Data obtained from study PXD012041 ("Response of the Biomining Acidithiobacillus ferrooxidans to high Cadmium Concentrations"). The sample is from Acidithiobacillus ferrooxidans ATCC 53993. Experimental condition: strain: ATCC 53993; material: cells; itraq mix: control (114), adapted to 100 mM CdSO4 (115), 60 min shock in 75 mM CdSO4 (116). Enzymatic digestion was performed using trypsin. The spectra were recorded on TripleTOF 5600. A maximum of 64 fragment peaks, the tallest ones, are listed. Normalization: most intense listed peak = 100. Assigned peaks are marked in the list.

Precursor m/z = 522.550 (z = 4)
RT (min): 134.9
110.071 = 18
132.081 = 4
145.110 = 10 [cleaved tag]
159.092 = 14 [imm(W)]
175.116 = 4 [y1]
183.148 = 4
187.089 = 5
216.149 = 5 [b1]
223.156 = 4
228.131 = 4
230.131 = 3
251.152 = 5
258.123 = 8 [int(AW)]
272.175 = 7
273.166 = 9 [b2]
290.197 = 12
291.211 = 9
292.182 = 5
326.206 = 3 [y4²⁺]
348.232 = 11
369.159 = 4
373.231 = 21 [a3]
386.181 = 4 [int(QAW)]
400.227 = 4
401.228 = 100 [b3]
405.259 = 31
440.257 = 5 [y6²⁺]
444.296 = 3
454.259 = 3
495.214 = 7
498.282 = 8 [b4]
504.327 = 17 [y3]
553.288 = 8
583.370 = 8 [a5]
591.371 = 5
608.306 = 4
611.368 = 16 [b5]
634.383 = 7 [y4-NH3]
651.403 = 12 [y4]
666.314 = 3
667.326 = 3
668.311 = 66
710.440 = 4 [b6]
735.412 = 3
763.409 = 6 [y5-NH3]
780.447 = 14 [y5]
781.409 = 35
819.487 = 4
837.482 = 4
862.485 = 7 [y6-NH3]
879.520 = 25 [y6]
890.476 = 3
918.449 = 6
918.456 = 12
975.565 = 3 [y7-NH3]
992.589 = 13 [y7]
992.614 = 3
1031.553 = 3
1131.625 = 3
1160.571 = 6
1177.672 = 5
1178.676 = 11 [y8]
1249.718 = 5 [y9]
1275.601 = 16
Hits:
#1 [iTRAQ4plex]-AGQPLVQAWIVEFGK[iTRAQ4plex]R	99%
Intensity explained: 50%
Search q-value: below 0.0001
From protein: Heterodisulfide reductase subunit C (DN052_09110, A0A2W1KDP0)
Taxon: Acidithiobacillus ferrooxidans
Likely interfering peptide: [iTRAQ4plex]-FFNDIHIEDVPLVGGK[iTRAQ4plex] (4+, m/z 522.79): y3 = 405.259, b3 = 553.288, b4 = 668.311, b6 = 918.456